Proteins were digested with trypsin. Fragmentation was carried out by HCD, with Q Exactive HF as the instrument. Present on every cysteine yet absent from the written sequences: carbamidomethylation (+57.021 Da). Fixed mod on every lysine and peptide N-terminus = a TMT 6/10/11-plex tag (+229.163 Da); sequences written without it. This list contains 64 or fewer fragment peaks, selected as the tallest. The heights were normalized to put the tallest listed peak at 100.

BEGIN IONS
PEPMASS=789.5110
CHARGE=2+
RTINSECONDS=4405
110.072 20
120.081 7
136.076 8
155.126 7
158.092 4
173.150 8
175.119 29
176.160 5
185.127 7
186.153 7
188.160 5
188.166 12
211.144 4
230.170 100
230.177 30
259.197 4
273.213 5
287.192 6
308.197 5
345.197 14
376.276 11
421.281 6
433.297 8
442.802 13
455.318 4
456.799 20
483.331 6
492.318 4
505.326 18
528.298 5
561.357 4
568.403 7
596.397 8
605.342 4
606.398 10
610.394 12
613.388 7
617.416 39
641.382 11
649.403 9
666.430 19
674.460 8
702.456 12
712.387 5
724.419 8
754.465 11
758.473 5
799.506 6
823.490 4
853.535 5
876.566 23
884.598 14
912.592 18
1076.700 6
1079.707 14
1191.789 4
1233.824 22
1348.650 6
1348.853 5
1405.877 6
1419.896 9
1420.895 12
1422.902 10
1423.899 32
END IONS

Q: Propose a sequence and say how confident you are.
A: DKPLPPLLAR [99%]

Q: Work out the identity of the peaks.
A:
y1	175.119
y6	666.430
y8	876.566
y9	1233.824
y9^2	617.416
b1	345.197
b2	702.456
b3	799.506
b4	912.592
b5^2	505.326
b7^2	610.394
y1-17	158.092
y6-17	649.403
a2	674.460
a4	884.598
internal-PLP	308.197
internal-LPPL	421.281
internal-PPLLA	492.318
internal-KPL	568.403
whole tag	230.170

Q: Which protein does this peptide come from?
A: Chromodomain-helicase-DNA-binding protein 5 (CHD5, Q8TDI0), residues 1405 to 1414 (shared; other genes: 2).

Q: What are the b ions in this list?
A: b1, b2, b3, b4, b5 and b7.

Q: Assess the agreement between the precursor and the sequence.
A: Calculated m/z 789.5108 implies an error of +0.3 ppm.

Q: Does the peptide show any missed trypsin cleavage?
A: Zero missed sites.